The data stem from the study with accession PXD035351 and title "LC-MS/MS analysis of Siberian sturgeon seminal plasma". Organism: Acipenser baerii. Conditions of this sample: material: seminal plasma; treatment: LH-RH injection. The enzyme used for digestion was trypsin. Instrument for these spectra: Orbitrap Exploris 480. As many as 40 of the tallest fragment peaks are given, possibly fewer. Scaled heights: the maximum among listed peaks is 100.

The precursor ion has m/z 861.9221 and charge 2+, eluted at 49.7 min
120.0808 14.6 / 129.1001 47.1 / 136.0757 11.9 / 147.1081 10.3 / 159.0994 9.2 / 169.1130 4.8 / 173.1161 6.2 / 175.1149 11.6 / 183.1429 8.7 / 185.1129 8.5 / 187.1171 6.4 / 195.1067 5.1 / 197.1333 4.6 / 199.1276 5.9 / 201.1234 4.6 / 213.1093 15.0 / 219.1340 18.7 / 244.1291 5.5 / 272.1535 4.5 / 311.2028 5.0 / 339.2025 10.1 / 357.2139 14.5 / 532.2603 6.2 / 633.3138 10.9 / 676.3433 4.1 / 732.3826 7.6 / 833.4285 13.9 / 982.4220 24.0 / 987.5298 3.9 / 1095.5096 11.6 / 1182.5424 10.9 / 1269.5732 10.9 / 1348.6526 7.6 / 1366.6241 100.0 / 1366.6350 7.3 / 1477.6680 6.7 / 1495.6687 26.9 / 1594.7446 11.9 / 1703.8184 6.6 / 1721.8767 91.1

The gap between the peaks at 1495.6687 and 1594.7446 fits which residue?
Measured gap 99.0759 versus residue mass 99.0684: a match to valine (V).

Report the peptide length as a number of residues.
It has 16 residues.

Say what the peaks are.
{"y5": 532.26, "y6": 633.31, "y7": 732.38, "y8": 833.43, "y9": 982.42, "y10": 1095.51, "y11": 1182.54, "y12": 1269.57, "y13": 1366.62, "y14": 1495.67, "y15": 1594.74, "b3": 357.21, "y14-H2O": 1477.67, "b3-H2O": 339.20, "SL internal": 201.12}

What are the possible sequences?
{"KVEPSSLC(+45.99)TVTGWGGR": "secure, 99%"}

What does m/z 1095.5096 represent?
The peak at m/z 1095.5096 is y10: the last 10 residues (LCTVTGWGGR), charge 1+.

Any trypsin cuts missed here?
The number of missed sites is 1: after K1.